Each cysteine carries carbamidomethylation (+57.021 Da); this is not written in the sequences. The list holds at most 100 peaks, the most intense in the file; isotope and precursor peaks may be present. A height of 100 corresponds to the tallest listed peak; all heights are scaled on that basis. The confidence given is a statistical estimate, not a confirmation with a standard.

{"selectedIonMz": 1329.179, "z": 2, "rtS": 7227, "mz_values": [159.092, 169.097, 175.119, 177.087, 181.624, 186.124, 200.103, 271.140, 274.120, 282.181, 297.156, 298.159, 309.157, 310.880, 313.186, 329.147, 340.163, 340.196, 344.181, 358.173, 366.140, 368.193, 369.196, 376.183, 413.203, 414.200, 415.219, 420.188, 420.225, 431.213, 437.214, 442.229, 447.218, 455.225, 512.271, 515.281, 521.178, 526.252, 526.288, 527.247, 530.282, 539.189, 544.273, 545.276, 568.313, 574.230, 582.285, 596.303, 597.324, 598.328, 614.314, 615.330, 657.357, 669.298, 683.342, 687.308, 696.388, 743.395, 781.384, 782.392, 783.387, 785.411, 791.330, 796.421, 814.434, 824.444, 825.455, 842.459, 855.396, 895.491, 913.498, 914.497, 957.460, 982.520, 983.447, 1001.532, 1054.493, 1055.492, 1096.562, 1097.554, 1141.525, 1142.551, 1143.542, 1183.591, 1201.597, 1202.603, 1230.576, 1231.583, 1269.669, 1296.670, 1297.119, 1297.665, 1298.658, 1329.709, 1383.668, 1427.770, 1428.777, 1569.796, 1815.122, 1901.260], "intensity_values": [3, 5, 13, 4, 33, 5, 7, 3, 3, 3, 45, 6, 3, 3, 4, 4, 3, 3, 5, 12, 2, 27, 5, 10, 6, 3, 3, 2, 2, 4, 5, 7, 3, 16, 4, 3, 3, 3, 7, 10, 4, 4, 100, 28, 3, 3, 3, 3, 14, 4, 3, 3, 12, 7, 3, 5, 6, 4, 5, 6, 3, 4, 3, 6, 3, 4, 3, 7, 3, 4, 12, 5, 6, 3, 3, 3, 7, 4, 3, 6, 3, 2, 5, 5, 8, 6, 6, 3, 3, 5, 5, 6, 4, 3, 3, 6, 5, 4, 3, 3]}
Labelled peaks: imm W (159.092); b2-18 (169.097); y2 (177.087); internal-AQ (200.103); internal-AQA (271.140); internal-SW (274.120); b3-18 (282.181); internal-PAQ (297.156); internal-PAQ 13C (298.159); internal-LAQ (313.186); internal-ITE (344.181); y4-18 (358.173); internal-PAQA (368.193); internal-PAQA 13C (369.196); y4 (376.183); internal-GQDL (414.200); internal-TELA (415.219); internal-SITE (431.213); internal-ELAQ (442.229); y5 (447.218); internal-PAQAS (455.225); b5-18 (512.271); y6-17 (527.247); b5 (530.282); y6 (544.273); y6 13C (545.276); y7 (657.357); b7-18 (696.388); b8-18 (824.444); b8-18 13C (825.455); b8 (842.459); b9-18 (895.491); b9 (913.498); b9 13C (914.497); y10 (957.460); b10-18 (982.520); b11-18 (1096.562); b11-17 (1097.554); y11 (1143.542); b12-18 (1183.591); b12 (1201.597); b12 13C (1202.603); y12 (1230.576); y12 13C (1231.583); b13-18 (1296.670); b13-17 (1297.665); b13-17 13C (1298.658); b14 (1427.770); b14 13C (1428.777)
Suggested sequence: VSITELAQASNSLISWGQDLPAQASA (prob. 90%)
Molecular formula: C115H185N31O41
Share of listed intensity explained: 66%
Bond coverage: 12 of 25
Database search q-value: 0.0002

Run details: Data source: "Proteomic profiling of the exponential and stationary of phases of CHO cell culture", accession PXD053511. organism=Cricetulus griseus. Experimental condition: strain: CHO-K1GS (non-antibody producing); material: cell pellet; medium: CD FortiCHO with 4 mM L-glutamine; treatment: cycloheximide before harvest; dose: 100 µg/ml for 5 min; time: 96 h (exponential phase). The digesting enzyme was trypsin. The peptide ions were fragmented by HCD; the mass spectrometer was Orbitrap Eclipse.